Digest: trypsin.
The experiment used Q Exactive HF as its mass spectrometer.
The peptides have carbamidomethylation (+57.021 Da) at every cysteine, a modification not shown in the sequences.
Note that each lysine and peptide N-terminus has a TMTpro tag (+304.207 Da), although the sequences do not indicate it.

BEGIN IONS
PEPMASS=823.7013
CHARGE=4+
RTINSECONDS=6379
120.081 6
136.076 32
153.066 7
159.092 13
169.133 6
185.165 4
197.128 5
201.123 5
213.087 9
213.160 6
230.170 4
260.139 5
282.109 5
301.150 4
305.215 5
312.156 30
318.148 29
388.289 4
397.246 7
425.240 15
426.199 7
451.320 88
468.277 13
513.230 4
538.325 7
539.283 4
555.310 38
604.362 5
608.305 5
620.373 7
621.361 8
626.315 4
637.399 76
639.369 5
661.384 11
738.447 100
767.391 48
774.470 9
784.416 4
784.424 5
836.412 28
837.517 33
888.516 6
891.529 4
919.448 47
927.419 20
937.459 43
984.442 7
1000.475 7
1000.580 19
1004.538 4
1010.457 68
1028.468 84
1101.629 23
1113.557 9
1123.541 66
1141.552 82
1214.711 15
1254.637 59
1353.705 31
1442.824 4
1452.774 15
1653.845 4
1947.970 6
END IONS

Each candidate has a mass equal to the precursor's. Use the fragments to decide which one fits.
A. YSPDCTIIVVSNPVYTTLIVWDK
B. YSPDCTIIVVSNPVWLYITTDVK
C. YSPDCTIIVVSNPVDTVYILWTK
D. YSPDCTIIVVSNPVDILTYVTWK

D

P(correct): 0.99
Peak labels: imm(Y) = 136.076 | imm(W) = 159.092 | int PV-CO = 169.133 | int IV-CO = 185.165 | int PV = 197.128 | int VT = 201.123 | int PD = 213.087 | int IV = 213.160 | int VSN = 301.150 | cleaved tag = 305.215 | int PVD = 312.156 | int PVDI = 425.240 | int NPVD = 426.199 | y1 = 451.320 | b1 = 468.277 | int PVDIL = 538.325 | b2 = 555.310 | y2-NH3 = 620.373 | y2 = 637.399 | int PVDILT = 639.369 | y3 = 738.447 | b4 = 767.391 | y4 = 837.517 | b5 = 927.419 | a6 = 1000.475 | y5 = 1000.580 | b6-H2O = 1010.457 | b6 = 1028.468 | y6 = 1101.629 | a7 = 1113.557 | b7-H2O = 1123.541 | b7 = 1141.552 | y7 = 1214.711 | b8 = 1254.637 | b9 = 1353.705 | y9 = 1442.824 | b10 = 1452.774 | b12 = 1653.845 | b15-NH3 = 1947.970